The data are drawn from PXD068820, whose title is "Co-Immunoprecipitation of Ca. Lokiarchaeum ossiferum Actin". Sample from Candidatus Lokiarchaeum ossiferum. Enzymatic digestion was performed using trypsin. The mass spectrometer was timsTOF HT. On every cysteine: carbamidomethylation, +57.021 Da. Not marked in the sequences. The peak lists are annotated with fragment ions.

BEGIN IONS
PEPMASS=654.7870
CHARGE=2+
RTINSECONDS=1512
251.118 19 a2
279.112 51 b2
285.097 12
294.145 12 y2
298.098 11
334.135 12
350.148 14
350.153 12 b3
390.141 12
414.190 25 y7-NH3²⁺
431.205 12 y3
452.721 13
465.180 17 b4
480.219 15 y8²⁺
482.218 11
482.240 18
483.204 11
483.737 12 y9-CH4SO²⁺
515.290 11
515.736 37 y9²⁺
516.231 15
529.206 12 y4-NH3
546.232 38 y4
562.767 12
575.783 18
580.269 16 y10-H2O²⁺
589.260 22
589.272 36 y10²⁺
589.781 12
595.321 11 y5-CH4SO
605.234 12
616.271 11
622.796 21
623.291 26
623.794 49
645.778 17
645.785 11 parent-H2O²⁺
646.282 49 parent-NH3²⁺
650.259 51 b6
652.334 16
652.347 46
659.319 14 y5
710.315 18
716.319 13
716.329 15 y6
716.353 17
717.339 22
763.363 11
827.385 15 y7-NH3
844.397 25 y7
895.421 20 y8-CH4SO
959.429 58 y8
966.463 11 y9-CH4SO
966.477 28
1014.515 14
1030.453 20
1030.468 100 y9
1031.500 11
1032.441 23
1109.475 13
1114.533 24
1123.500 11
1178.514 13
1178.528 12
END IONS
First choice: MFADQGIDHM[+15.9949]K
Posterior probability: 99%
Other possibilities: n/a
Mods: oxidation on M10
Molecular formula: C55H85N15O18S2
Theoretical neutral mass: 1307.5638 Da
Precursor error: -3.4 ppm
Explained intensity: 52%
Stretches of unproven order: M10-K11